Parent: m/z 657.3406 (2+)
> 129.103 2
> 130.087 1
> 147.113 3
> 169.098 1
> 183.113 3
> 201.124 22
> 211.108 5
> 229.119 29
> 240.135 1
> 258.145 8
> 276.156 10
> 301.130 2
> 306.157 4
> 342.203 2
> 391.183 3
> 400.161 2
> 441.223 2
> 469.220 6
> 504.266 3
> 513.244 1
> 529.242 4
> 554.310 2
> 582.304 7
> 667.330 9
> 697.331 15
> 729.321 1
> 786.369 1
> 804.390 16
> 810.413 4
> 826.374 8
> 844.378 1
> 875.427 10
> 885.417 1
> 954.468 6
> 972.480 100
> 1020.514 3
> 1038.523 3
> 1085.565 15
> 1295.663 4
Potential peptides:
- EVIPAHYLDEK 99%
Modifications: none | Error: +0.3 ppm | Explained intensity: 91% | Bond coverage: 9 of 10 | Measured neutral mass: 1312.667 Da | Residues the ladder does not order: E1-V2
Assigned peaks: y_1-H2O (129.103), y_1-NH3 (130.087), y_1 (147.113), internal PA (169.098), a_2 (201.124), b_2-H2O (211.108), b_2 (229.119), y_2-H2O (258.145), y_2 (276.156), internal HY (301.130), internal PAH (306.157), b_3 (342.203), y_3 (391.183), internal PAHY (469.220), y_4 (504.266), internal HYLD (529.242), internal PAHYL (582.304), y_5 (667.330), internal PAHYLD (697.331), y_6 (804.390), b_7 (810.413), y_7 (875.427), y_8-H2O (954.468), y_8 (972.480), b_9-H2O (1020.514), b_9 (1038.523), y_9 (1085.565)

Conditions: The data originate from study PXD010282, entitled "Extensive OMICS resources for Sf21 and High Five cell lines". The study's record names Spodoptera frugiperda and Trichoplusia ni. Proteins were subjected to digestion with trypsin. Charge deconvolution was applied to those fragments whose charge was readable.